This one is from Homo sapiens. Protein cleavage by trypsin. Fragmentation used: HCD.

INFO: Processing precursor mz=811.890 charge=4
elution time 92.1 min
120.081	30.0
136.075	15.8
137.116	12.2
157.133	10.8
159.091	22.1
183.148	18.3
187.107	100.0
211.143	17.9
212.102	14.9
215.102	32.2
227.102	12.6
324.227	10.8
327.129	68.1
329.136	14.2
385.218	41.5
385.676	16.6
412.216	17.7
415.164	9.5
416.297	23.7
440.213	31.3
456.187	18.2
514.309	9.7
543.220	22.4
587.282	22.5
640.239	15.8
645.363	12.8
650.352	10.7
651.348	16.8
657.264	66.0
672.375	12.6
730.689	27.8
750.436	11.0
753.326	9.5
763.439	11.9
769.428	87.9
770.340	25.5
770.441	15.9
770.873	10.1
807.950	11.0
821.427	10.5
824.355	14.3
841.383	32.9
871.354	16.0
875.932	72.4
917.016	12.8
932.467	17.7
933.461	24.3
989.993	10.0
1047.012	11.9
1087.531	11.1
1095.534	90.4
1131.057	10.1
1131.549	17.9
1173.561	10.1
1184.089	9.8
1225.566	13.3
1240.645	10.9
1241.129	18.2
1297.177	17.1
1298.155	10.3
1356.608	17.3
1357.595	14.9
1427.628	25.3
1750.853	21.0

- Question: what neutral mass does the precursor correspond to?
  Applying (m/z − 1.00728) × 4 yields 3243.531 Da.

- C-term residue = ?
  K, that is, lysine.

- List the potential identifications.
  DVPEGMQNLAPNDLPLLAMEYC[Carbamidomethyl]QGGDLRK [99%]

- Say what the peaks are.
  y3 at 416.297, y6 at 645.363, y8 at 933.461, y10 at 1225.566, y11 at 1356.608, y12 at 1427.628, y13^2+ at 770.873, y15 at 1750.853, y15^2+ at 875.932, y16^2+ at 932.467, y17^2+ at 989.993, y18^2+ at 1047.012, y19^2+ at 1095.534, y19^3+ at 730.689, y20^2+ at 1131.057, b2 at 215.102, b8 at 871.354, a2 at 187.107, int(LPL) at 324.227, int(PND) at 327.129, int(DLR) at 385.218, int(PEGM) at 415.164, int(PNDL) at 440.213, int(PEGMQ) at 543.220, int(PNDLPL) at 650.352, int(PEGMQN) at 657.264, imm. Y at 136.075, y20^2+ isotope at 1131.549